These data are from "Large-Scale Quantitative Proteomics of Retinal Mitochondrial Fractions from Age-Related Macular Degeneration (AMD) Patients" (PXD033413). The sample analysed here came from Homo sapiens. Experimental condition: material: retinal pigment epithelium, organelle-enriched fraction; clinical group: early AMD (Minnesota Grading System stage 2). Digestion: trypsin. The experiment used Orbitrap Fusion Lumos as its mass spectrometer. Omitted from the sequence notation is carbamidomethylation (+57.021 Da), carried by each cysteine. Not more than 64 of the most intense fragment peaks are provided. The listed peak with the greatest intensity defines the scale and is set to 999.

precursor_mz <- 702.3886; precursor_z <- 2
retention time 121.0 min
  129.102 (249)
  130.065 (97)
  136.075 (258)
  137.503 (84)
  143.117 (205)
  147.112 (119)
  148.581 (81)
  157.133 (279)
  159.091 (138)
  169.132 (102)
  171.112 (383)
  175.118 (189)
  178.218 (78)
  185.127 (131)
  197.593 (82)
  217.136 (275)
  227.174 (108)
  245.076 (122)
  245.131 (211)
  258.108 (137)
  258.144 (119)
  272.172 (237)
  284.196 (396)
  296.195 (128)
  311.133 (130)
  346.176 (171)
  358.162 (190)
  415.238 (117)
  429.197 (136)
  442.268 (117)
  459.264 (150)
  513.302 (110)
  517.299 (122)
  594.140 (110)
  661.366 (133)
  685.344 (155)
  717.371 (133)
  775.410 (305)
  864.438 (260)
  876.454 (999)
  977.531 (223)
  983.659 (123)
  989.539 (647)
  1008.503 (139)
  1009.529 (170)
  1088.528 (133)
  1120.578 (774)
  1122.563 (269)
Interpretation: VAIMITNFELPR
Confidence: secure, 99%
Next best: none close
Modifications: none; Calculated mass: 1402.7643 Da; Error: -1.1 ppm; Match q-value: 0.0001; From protein: Anoctamin-6 (ANO6, Q4KMQ2); Position in protein: 530-541
Annotated peaks: 876.454: y7+, 1120.578: y9+, 989.539: y8+, 284.196: b3+, 171.112: b2+, 775.410: y6+, 157.133: int(AI-CO), 217.136: int(IM-CO), 272.172: y2+, 245.131: int(IM), 143.117: a2+, 175.118: y1+, 346.176: int(MIT), 459.264: int(IMIT), 661.366: y5+, 185.127: int(AI), 415.238: b4+